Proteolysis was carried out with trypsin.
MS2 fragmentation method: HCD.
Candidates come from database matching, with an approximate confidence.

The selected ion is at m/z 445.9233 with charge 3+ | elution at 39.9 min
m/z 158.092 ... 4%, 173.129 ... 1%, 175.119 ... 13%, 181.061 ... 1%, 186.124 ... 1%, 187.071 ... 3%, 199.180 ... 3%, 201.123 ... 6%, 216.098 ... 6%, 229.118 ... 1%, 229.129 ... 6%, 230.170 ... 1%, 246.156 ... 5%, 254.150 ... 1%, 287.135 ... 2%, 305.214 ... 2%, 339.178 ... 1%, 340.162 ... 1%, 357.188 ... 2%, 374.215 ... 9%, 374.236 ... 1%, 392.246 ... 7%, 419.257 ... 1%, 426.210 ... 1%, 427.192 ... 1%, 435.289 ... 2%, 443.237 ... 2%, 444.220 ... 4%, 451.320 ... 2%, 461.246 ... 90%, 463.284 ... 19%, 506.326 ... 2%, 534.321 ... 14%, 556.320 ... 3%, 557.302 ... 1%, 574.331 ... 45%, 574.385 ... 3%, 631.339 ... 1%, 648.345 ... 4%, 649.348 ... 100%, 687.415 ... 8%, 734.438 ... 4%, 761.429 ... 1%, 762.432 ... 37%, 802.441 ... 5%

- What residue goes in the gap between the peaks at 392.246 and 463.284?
  The residue mass of alanine (A) is 71.037, which matches the gap of 71.038.

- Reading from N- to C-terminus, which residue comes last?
  R = arginine.

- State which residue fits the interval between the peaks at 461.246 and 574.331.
  The difference is 113.085, which corresponds to leucine or isoleucine (L/I), residue mass 113.084.

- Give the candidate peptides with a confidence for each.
  [+304.2071]-SAADLISQAR
P(correct): 99%
Competing matches: none close

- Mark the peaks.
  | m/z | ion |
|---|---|
| 158.092 | y1-NH3 |
| 173.129 | internal IS-CO |
| 175.119 | y1 |
| 187.071 | internal AD |
| 201.123 | internal IS |
| 216.098 | internal SQ |
| 229.118 | internal DL |
| 229.129 | y2-NH3 |
| 246.156 | y2 |
| 287.135 | internal SQA |
| 305.214 | cleaved tag |
| 357.188 | y3-NH3 |
| 374.215 | y3 |
| 392.246 | b1 |
| 435.289 | a2 |
| 443.237 | y4-H2O |
| 444.220 | y4-NH3 |
| 461.246 | y4 |
| 463.284 | b2 |
| 506.326 | a3 |
| 534.321 | b3 |
| 556.320 | y5-H2O |
| 557.302 | y5-NH3 |
| 574.331 | y5 |
| 631.339 | b4-H2O |
| 649.348 | b4 |
| 687.415 | y6 |
| 734.438 | a5 |
| 762.432 | b5 |
| 802.441 | y7 |

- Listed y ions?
  y1, y2, y3, y4, y5, y6 and y7.

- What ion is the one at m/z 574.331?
  You are looking at y5 at m/z 574.331, which corresponds to the last 5 residues (ISQAR), charge 1+.

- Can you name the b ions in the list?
  b1, b2, b3, b4 and b5.